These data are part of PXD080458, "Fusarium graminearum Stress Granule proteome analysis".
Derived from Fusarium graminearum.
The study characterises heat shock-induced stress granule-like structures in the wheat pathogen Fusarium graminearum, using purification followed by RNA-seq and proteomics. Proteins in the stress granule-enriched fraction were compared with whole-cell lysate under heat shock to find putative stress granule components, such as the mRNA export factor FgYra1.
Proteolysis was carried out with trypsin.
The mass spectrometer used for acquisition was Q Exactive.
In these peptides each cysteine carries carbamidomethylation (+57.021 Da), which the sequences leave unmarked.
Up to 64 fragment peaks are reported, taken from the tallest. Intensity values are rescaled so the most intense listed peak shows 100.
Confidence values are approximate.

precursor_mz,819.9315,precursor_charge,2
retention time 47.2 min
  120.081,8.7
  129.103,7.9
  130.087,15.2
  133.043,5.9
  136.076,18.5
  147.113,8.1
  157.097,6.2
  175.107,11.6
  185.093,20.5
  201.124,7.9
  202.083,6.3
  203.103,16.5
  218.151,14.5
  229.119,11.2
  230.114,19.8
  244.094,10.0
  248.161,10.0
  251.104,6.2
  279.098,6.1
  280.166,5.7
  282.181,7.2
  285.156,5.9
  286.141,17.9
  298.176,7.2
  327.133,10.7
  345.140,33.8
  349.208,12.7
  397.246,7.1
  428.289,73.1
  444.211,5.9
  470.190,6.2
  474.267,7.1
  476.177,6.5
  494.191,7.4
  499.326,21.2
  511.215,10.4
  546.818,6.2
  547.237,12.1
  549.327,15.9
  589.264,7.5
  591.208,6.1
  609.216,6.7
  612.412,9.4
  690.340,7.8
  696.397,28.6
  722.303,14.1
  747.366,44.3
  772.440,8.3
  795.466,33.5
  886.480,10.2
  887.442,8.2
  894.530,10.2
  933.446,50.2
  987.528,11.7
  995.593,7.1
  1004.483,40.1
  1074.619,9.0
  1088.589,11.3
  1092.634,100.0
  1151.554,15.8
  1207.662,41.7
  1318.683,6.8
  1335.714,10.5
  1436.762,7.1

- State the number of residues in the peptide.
  It has 15 residues.

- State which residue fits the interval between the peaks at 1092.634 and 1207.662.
  The gap equals 115.028 and corresponds to aspartate (D), which has a residue mass of 115.027.

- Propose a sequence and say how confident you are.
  {"TTTQDPTVVFSLTTK": 0.99}

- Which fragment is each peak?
  1092.634 (y10+); 1207.662 (y11+); 345.140 (internal TQD); 795.466 (y7+); 696.397 (y6+); 185.093 (b2-H2O+); 230.114 (internal TQ); 286.141 (b3-H2O+); 203.103 (b2+); 549.327 (y5+); 130.087 (y1-NH3+); 349.208 (y3+); 547.237 (b5+); 175.107 (a2+); 327.133 (internal TQD-H2O); 1335.714 (y12+); 894.530 (y8+); 244.094 (internal QD); 248.161 (y2+); 1074.619 (y10-H2O+); 120.081 (Imm-F); 147.113 (y1+); 129.103 (y1-H2O+); 201.124 (internal TV); 298.176 (internal PTV); 1436.762 (y13+); 397.246 (internal PTVV); 995.593 (y9+); 1318.683 (y12-NH3+); 546.818 (y10++); 280.166 (internal PTV-H2O)

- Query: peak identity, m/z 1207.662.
  For m/z 1207.662, the assignment is y11+: the last 11 residues (DPTVVFSLTTK), charge 1+.

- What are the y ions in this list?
  y1, y2, y3, y5, y6, y7, y8, y9, y10, y11, y12 and y13.

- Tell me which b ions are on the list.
  b2 and b5.